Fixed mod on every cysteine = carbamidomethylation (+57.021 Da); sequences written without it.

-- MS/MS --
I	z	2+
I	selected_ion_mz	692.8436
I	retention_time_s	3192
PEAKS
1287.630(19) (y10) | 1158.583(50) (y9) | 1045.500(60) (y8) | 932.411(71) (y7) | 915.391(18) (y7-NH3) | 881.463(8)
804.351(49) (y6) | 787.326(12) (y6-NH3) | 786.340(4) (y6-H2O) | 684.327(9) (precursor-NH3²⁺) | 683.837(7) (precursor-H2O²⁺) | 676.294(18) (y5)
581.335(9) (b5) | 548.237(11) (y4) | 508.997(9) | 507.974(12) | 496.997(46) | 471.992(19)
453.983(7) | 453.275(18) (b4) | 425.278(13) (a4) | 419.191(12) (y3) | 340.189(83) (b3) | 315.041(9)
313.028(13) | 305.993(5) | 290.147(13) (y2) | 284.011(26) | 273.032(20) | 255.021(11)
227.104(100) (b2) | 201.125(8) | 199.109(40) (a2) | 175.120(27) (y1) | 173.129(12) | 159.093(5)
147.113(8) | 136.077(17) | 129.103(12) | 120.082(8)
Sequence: PELLQQQEEDR
ID confidence: confident, 99%
Modifications: none
Elemental formula: C57H93N17O23
Intensity explained: 72%
Protein match: Sorting nexin-5 (SNX5, Q9Y5X3)
Location: 5-15
Protein's organism: Homo sapiens
Neutral mass: 1383.673 Da

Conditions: Organism: Homo sapiens. Precursor fragmentation: HCD.